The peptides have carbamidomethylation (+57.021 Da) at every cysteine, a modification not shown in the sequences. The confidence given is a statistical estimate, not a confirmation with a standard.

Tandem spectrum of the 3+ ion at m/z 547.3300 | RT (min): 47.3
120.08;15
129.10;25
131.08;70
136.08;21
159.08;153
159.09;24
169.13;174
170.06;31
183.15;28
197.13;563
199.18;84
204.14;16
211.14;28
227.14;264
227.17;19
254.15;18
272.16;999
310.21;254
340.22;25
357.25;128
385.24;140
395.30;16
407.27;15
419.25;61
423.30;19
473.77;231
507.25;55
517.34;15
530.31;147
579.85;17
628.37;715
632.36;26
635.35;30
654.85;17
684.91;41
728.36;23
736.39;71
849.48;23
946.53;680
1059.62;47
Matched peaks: a2 (131.08), b2 (159.08), int PV-CO (169.13), int IP-CO (183.15), int PV (197.13), int IP (211.14), b3-H2O (254.15), b3 (272.16), int IPV (310.21), a4 (357.25), b4 (385.24), int PVIP (407.27), int LIPV (423.30), y9++ (473.77), y5 (507.25), y10++ (530.31), y11++ (579.85), y12++ (628.37), y6 (635.35), y13++ (684.91), y7 (736.39), y8 (849.48), y9 (946.53), y10 (1059.62)
Peptide: SALIPVIPITKSTGSR (prob. 0.99)
Monoisotopic mass: 1638.9669 Da | Error: +0.8 ppm | Intensity explained: 87% | Bonds covered: 10 of 15 | Species: Homo sapiens

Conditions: The biological material was derived from Homo sapiens. Proteolysis was carried out with trypsin. Ion dissociation was performed by HCD.